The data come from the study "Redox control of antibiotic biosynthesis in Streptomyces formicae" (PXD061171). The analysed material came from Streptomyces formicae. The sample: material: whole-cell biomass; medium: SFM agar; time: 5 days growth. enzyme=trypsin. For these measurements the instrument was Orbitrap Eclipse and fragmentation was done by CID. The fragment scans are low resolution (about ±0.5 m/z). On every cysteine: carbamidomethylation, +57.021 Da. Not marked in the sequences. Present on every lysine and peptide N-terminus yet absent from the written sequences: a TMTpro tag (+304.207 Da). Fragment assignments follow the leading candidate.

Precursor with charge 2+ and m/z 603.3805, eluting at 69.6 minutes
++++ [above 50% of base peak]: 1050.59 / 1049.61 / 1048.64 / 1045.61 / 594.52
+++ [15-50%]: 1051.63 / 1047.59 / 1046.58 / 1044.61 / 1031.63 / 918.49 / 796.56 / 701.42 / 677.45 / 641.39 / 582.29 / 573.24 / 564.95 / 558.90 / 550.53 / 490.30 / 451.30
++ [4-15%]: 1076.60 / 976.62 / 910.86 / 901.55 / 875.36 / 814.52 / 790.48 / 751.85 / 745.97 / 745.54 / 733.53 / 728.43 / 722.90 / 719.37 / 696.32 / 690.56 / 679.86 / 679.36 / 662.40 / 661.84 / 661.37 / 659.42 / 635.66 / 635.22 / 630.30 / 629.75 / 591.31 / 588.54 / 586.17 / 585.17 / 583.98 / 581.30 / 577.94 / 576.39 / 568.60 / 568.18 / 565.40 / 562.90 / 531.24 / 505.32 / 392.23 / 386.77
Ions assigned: 630.30 -> y5, 701.42 -> y6 +A, 814.52 -> y7 +L, 392.23 -> b1 +S, 505.32 -> b2 +L, 576.39 -> b3 +A, 677.45 -> b4 +T, 790.48 -> b5 +L, 918.49 -> b6 +Q, 1031.63 -> b7 +L, 659.42 -> b4-18, 901.55 -> b6-17, 594.52 -> precursor-18^2
Leading candidate: SLATLQLR (prob. 0.99)
Precursor mass error: +0.0 ppm; Neutral mass: 1204.746 Da; Residues whose order the peaks leave open: none